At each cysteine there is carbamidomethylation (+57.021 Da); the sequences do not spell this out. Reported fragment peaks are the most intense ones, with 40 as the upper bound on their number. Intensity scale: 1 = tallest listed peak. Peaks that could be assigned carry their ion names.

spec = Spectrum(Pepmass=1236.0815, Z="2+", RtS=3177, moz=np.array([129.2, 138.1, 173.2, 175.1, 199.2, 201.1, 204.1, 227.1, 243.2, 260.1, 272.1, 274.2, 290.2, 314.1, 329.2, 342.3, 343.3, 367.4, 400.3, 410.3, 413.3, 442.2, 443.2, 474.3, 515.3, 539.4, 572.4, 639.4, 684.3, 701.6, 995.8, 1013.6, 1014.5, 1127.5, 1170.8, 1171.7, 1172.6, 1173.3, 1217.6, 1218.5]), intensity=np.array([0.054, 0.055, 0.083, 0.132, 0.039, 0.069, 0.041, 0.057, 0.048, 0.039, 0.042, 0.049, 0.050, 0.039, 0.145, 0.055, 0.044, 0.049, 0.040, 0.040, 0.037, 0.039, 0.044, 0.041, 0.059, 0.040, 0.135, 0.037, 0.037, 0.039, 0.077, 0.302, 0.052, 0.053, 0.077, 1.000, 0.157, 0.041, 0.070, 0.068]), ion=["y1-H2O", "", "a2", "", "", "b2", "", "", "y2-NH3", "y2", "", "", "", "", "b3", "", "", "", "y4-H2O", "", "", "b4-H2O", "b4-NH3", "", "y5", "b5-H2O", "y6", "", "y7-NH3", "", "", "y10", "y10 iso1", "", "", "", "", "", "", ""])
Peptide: SLQMPESEGPSSLDPSQEGPTGLK
Estimated confidence: 90%
Chemical formula: C103H167N27O41S
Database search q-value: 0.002
Taxon: Homo sapiens
Cleavage: one end was not made by the enzyme
Residues whose order the peaks leave open: S1-L2, M4-D14, P15-E18, P20-G22, L23-K24

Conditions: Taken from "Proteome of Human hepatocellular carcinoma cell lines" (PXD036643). Taxon: Homo sapiens. Proteomic profiling of nine commonly used hepatocellular carcinoma cell lines, with each cell line's digest fractionated by high-pH reversed-phase chromatography into six fractions and analysed by data-dependent LC-MS/MS. The aim is a proteome overview of the cell lines and a spectral library for DIA quantification. The runs here are the six fractions of one replicate of the HCCLM3 cell line. Sample conditions: run type: fraction series; strain: HCCLM3; material: cultured cells; health: hepatocellular carcinoma; medium: DMEM with 10% fetal bovine serum; extract: whole-cell lysate tryptic peptides, high-pH reversed-phase fractionated; fraction: 3. The digest was prepared with trypsin. Fragmentation by HCD; spectra measured on Q Exactive HF. Fragment tolerance: 0.5 m/z.